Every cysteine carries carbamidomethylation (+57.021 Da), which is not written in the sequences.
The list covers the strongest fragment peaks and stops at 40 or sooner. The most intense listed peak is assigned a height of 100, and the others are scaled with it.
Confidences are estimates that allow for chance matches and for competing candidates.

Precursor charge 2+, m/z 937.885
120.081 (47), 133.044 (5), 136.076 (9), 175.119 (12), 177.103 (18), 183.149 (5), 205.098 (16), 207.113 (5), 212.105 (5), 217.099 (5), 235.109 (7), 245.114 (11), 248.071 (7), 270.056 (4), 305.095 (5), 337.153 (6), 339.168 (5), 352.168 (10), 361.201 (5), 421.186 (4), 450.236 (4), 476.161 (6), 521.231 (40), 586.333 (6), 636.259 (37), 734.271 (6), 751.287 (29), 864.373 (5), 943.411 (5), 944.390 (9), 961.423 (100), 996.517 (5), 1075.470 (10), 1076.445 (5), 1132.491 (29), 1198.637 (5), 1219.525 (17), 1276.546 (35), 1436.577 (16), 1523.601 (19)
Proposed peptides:
  GFFSCGSGNPIDDCWR	confident, 99%
Mods: only the fixed ones
Formula: C80H111N23O26S2
Cleavages seen: 14 of 15
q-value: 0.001
Precursor neutral mass: 1873.755 Da
Residues the ladder does not order: G1-F2
Explained peaks: 120.08 -> imm(F) | 133.04 -> imm(C(cam)) | 175.12 -> y1 | 177.10 -> a2 | 205.10 -> b2 | 207.11 -> int. FS-CO | 212.11 -> int. NP | 217.10 -> int. FS-H2O | 235.11 -> int. FS | 248.07 -> int. SC | 305.10 -> int. SCG | 352.17 -> b3 | 361.20 -> y2 | 421.19 -> b4-H2O | 521.23 -> y3 | 636.26 -> y4 | 751.29 -> y5 | 864.37 -> y6 | 943.41 -> y7-H2O | 961.42 -> y7 | 1075.47 -> y8 | 1132.49 -> y9 | 1219.53 -> y10 | 1276.55 -> y11 | 1436.58 -> y12 | 1523.60 -> y13

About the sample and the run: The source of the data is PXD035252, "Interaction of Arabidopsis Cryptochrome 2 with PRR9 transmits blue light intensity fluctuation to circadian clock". The sample derives from Arabidopsis thaliana. The sample: genotype: PRR9:PRR9-GFP transgenic; material: seedlings; treatment: blue light 40 µmol m-2 s-1; time: 5 h blue light from ZT0 (ZT5); medium: MS medium with 3% sucrose; extract: GFP-Trap immunoprecipitation of PRR9-GFP, on-bead trypsin digest. For digestion, trypsin was used. MS2 spectra: HCD, acquired on Orbitrap Fusion Lumos.